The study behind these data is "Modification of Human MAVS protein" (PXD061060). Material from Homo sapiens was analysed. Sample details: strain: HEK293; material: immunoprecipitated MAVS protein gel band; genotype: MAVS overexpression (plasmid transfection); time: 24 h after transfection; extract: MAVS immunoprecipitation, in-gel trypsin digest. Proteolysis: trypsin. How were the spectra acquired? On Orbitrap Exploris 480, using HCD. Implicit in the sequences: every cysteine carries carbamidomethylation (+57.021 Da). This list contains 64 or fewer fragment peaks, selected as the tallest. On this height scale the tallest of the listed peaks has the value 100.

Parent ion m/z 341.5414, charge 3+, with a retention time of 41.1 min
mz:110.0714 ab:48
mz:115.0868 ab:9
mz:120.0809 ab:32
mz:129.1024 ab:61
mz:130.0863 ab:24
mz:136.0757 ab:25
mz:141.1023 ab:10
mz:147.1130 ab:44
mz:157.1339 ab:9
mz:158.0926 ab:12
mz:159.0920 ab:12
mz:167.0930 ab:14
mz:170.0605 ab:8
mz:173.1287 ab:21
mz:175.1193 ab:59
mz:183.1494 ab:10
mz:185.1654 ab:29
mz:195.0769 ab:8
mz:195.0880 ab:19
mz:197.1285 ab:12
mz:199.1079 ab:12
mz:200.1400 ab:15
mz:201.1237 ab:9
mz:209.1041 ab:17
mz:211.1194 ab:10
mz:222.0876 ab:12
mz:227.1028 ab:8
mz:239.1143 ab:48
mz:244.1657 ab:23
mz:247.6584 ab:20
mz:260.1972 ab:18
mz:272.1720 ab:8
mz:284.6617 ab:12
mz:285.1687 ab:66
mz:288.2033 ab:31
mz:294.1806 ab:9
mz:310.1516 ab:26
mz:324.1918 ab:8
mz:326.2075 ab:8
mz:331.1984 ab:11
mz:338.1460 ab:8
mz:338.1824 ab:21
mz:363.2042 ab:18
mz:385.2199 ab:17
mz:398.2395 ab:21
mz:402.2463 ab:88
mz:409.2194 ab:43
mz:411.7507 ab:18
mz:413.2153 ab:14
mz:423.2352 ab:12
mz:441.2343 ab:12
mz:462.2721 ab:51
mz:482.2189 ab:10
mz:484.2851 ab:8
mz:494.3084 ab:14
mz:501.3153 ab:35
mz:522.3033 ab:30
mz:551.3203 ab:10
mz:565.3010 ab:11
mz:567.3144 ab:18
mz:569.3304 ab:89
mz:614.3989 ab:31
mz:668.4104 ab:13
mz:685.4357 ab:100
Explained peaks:
110.0714 H immonium
158.0926 y1-NH3
173.1287 a2
175.1193 y1
201.1237 b2
209.1041 internal HA
211.1194 internal TH-CO
239.1143 internal TH
288.2033 y2
310.1516 internal THA
338.1824 b3
385.2199 y3-NH3
398.2395 internal ALVN
402.2463 y3
409.2194 b4
411.7507 y7++
423.2352 internal THAL
462.2721 y8++
484.2851 y4-NH3
494.3084 a5
501.3153 y4
522.3033 b5
614.3989 y5
668.4104 y6-NH3
685.4357 y6
ID: VTHALVNIR
How sure: 0.99
Could also be: n/a
PTMs: none
Calculated monoisotopic mass: 1021.6033 Da
Explained intensity: 51%
Backbone bonds with an ion: 8 of 8
Source protein: Armadillo-like helical domain-containing protein 3 (ARMH3, Q5T2E6)
Protein positions: 586-594
Protein's organism: Homo sapiens
Neutral mass: 1021.602 Da
Stretches of unproven order: none